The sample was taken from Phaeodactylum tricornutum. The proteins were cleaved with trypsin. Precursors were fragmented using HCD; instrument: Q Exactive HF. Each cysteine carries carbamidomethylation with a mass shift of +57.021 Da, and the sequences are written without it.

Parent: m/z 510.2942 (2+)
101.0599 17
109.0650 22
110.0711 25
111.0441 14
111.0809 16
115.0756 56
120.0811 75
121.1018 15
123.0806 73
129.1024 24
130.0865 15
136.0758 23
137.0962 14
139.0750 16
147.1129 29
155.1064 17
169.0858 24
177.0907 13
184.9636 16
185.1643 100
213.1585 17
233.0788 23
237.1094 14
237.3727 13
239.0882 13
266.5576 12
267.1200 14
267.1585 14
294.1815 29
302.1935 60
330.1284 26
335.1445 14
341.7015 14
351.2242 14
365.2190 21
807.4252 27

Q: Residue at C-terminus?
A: Lysine (K).

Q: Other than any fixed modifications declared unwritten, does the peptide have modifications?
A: Negative.

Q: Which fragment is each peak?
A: 147.11 [y1+ +K]; 294.18 [y2+ +F]; 365.22 [y3+ +A]; 807.43 [y7+]; 213.16 [b2+ +VL]; 129.10 [y1-H2O+]; 130.09 [y1-NH3+]; 185.16 [a2+]; 330.13 [int. DDV]; 120.08 [imm(F)]

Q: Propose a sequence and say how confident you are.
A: VLDDVLAFK (high, 95%)

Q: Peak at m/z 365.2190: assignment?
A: Peak at m/z 365.2190, assigned y3+: the last 3 residues (AFK), charge 1+.

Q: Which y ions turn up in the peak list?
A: y1, y2, y3 and y7.